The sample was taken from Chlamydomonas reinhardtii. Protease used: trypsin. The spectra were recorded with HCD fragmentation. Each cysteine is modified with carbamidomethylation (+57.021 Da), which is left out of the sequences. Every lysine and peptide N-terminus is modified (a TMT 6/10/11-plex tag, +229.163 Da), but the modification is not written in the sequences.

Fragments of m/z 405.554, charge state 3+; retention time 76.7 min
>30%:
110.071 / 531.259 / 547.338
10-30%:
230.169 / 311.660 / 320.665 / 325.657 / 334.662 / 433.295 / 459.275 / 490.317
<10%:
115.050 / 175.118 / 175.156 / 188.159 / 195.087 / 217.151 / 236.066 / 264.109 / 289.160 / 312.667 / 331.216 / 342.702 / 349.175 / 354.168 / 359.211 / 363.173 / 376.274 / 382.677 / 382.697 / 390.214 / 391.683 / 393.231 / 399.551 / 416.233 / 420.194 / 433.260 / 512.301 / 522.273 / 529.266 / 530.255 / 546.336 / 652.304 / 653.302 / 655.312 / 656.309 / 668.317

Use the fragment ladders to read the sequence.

For precursor m/z 405.554 and charge 3+: neutral mass 1213.640 Da.

y series, C-terminal residue first, counted from water plus a proton (19.018):
y1 376.274: +357.256 = K(+229.16)
y2 433.295: +57.021 = G
y3 490.317: +57.022 = G
y4 547.338: +57.021 = G
From the end of the y ladder to the whole peptide (MH+): 667.31 = a gap that this step does not resolve

b ions, from the N-terminus, starting at a proton (1.007):
b1 359.211: +358.204 = E with the terminal +229.16
b2 416.233: +57.022 = G
b3 531.259: +115.026 = D
b4 668.317: +137.058 = H

Matched to EGDHGGGK, 1213.646 Da calc.

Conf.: 0.99
Peaks accounted for:
110.071: immonium H
115.050: internal-GG
195.087: internal-HG
217.151: y2^2
230.169: tag ion
325.657: b4-H2O^2
331.216: a1
334.662: b4^2
342.702: y5^2
354.168: b5-H2O^2
359.211: b1
363.173: b5^2
376.274: y1
382.677: b6-H2O^2
391.683: b6^2
399.551: p-H2O^3
416.233: b2
420.194: b7^2
433.295: y2
490.317: y3
531.259: b3
547.338: y4
668.317: b4